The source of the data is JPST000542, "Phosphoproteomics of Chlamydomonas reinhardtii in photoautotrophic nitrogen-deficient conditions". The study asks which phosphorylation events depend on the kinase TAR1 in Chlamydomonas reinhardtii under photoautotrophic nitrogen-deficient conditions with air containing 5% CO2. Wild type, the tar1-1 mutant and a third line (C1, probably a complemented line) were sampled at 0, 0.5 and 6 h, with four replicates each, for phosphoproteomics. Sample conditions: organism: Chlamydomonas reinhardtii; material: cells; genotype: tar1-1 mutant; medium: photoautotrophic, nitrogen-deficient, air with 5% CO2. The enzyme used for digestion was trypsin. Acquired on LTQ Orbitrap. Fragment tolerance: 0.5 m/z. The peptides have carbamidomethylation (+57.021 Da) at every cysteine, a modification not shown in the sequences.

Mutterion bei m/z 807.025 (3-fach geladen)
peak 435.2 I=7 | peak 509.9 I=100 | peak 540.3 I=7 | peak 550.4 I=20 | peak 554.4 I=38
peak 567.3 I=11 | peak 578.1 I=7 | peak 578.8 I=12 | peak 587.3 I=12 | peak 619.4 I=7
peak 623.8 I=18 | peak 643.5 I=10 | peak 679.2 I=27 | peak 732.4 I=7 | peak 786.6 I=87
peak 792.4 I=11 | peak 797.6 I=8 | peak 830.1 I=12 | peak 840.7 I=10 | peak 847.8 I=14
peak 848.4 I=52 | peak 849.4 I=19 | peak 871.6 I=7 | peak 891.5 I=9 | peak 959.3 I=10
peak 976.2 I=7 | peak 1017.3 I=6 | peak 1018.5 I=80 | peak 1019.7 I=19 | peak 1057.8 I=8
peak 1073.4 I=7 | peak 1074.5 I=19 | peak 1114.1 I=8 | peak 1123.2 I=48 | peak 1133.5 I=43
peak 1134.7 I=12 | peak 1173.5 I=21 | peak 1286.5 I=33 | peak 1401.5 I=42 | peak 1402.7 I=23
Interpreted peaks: y_3 +M[Oxidation]IR (435.2), y_4 +D (550.4), y_5 +E (679.2), y_6 +I (792.4), y_8 +PE (1018.5), y_8++ (509.9), y_9 +D (1133.5), y_9++ (567.3), y_10++ +L (623.8), y_13++ +PEV (786.6), y_15++ +PL (891.5), b_7 (848.4), b_9 +PE (1074.5), b_10 +V (1173.5), b_10++ (587.3), b_11 +L (1286.5), b_11++ (643.5), b_12 +D (1401.5), b_19++ (1123.2), b_5-H3PO4 (540.3), b_9-H3PO4 (976.2), b_10-H2O++ (578.1), b_18-H3PO4++ (1017.3), b_19-H2O++ (1114.1), b_7 iso1 (849.4), y_8 iso1 (1019.7), b_12 iso1 (1402.7)
Putative peptide: EPDS[Phospho]EPLPEVLDPEIEDM[Oxidation]IR (confidence 99%)
Elemental formula: C100H160N23O42PS; Monoisotopic mass: 2418.0550 Da; Cleavages seen: 11 of 19; Neutral mass: 2418.053 Da; Order taken from the database: E1-E5, P6-L7, P8-E9, P13-E14, M18-I19